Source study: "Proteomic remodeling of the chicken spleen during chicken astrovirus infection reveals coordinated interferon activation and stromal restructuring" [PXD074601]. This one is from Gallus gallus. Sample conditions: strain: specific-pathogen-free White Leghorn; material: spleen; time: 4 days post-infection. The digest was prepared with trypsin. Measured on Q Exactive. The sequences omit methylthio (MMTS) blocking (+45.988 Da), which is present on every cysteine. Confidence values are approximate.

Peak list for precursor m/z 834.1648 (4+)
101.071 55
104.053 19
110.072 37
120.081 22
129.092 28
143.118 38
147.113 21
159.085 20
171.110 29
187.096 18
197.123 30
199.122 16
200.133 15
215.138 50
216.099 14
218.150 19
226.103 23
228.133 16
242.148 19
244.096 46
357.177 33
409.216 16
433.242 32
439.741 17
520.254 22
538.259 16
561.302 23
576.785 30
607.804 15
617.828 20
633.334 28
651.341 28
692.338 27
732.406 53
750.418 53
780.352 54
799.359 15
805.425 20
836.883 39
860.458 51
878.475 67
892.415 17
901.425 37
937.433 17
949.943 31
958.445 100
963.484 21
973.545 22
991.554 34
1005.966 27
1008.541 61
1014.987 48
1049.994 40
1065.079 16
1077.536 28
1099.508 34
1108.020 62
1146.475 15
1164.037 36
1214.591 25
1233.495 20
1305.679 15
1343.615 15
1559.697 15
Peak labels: {"958.445": "y(17)++", "878.475": "b(8)", "1108.020": "y(20)++", "101.071": "imm Q", "780.352": "y(14)++", "732.406": "b(7)-H2O", "750.418": "b(7)", "860.458": "b(8)-H2O", "215.138": "a(2)", "1014.987": "y(18)++", "901.425": "y(16)++", "110.072": "imm H", "991.554": "b(9)", "1099.508": "y(20)-NH3++", "357.177": "int. LQD", "433.242": "y(4)", "949.943": "y(17)-NH3++", "1077.536": "y(10)", "633.334": "b(6)-H2O", "651.341": "b(6)", "1005.966": "y(18)-H2O++", "692.338": "y(6)", "1214.591": "y(11)", "561.302": "y(5)", "973.545": "b(9)-H2O", "520.254": "b(5)-H2O", "147.113": "y(1)", "963.484": "y(9)", "617.828": "b(11)++", "805.425": "y(7)", "104.053": "imm M", "242.148": "int. QL", "218.150": "y(2)", "892.415": "y(16)-H2O++", "439.741": "b(8)++", "538.259": "b(5)", "228.133": "int. VQ", "607.804": "y(11)++", "1559.697": "y(14)", "1343.615": "y(12)", "1305.679": "b(12)", "216.099": "int. QS"}
Candidates, best first:
* EIASHLVQLQDALNELSEEHNSALMQSQAK, 99%
Molecular formula: C140H229N41O51S
Calculated mass: 3332.6307 Da
Error: -0.2 ppm
Matched intensity: 69%
Backbone bonds with an ion: 21 of 29
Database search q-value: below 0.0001
Neutral mass: 3332.630 Da